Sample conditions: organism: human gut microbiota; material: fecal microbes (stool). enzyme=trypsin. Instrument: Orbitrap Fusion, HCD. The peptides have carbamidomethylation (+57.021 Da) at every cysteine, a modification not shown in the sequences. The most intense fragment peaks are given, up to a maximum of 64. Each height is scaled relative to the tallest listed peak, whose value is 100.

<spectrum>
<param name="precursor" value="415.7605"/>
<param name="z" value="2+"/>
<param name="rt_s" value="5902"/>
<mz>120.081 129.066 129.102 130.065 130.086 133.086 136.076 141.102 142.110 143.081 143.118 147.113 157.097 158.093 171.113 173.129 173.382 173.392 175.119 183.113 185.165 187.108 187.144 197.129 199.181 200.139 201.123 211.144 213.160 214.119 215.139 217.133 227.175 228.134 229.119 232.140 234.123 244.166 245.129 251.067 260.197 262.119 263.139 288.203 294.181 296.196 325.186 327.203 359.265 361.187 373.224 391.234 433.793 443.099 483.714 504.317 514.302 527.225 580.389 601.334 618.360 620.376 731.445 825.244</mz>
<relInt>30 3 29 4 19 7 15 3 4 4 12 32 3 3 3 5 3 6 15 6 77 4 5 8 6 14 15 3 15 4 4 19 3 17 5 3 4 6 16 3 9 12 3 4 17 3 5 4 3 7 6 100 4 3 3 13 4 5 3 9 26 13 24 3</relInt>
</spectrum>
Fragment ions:
immonium F	120.081
y1-H2O+	129.102
y1-NH3+	130.086
y1+	147.113
a2+	185.165
internal-IN-CO	200.139
internal-LP	211.144
b2+	213.160
internal-PF-CO	217.133
internal-IN	228.134
internal-PF	245.129
y2+	294.181
internal-NLP	325.186
b3+	327.203
y3-H2O+	373.224
y3+	391.234
y4+	504.317
y5-NH3+	601.334
y5+	618.360
y6+	731.445
Candidates:
1. VINLPFK | 0.99
Formula: C41H67N9O9 | Mass error: +0.3 ppm | Explained intensity: 66% | Bonds covered: 6 of 6 | Neutral mass: 829.506 Da | Order not shown by the fragments: none